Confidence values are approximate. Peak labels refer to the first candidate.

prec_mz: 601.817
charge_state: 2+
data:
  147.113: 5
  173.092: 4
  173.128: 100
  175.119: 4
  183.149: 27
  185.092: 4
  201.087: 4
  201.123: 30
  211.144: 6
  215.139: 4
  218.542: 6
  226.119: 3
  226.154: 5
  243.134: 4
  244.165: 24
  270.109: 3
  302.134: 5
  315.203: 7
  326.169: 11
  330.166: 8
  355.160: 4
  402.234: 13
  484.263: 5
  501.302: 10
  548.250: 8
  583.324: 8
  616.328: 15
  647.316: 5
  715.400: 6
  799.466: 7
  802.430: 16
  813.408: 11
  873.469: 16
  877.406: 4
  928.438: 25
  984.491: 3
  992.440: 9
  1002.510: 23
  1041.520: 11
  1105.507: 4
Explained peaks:
mz,ion
147.113,y1
173.092,internal-EA-CO
173.128,a2
201.087,internal-EA
201.123,b2
215.139,internal-IE-CO
226.154,y2-H2O
243.134,internal-IE
244.165,y2
302.134,internal-SVD
315.203,y3
330.166,b3
402.234,y4
501.302,y5
616.328,y6
715.400,y7
802.430,y8
873.469,y9
984.491,y10-H2O
1002.510,y10
Peptide call: SIEASVDVSAPK, near certain, 99%
PTMs: none
Formula: C51H87N13O20
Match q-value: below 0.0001
Protein match: Protein AHNAK2 (AHNAK2, Q8IVF2)
Precursor neutral mass: 1201.619 Da

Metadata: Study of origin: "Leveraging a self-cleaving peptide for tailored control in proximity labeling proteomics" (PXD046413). Sampled organism(s): Homo sapiens. Recorded for this sample: material: cells; extract: streptavidin pull-down of biotinylated proteins. Digestion was done with trypsin. Acquisition was done on Q Exactive HF. Fragments with a clear isotope pattern were recalculated as singly charged ions.